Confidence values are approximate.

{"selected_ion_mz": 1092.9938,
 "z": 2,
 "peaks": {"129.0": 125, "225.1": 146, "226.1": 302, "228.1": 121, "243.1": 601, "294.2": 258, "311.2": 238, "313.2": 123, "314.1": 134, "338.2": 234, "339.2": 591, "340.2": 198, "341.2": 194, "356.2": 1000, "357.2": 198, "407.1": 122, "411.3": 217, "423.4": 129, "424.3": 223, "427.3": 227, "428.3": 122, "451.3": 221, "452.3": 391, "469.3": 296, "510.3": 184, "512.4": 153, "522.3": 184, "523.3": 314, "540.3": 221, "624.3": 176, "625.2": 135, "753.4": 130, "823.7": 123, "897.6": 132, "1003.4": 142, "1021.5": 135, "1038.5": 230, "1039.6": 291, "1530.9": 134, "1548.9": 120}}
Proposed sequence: QNLLAPQNAVS(+79.97)SEETNDFK
How sure: 0.50
Other candidates: QNLLAPQNAVSS(+79.97)EETNDFK (confidence 0.45)
Positional isomers that this scan does not fully resolve.
Species: Homo sapiens
Labelled peaks (top candidate): 294.2 = y2, 523.3 = y4, 624.3 = y5, 753.4 = y6, 243.1 = b2, 356.2 = b3, 469.3 = b4, 540.3 = b5, 129.0 = y1-H2O, 1038.5 = y9-H3PO4, 225.1 = b2-H2O, 226.1 = b2-NH3, 338.2 = b3-H2O, 339.2 = b3-NH3, 451.3 = b4-H2O, 452.3 = b4-NH3, 522.3 = b5-H2O, 512.4 = a5, 357.2 = b3 M+1

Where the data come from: This one is from Homo sapiens. Note that the instrument was Orbitrap Fusion Lumos. Fragments were measured at unit resolution, so match them within 0.5 m/z.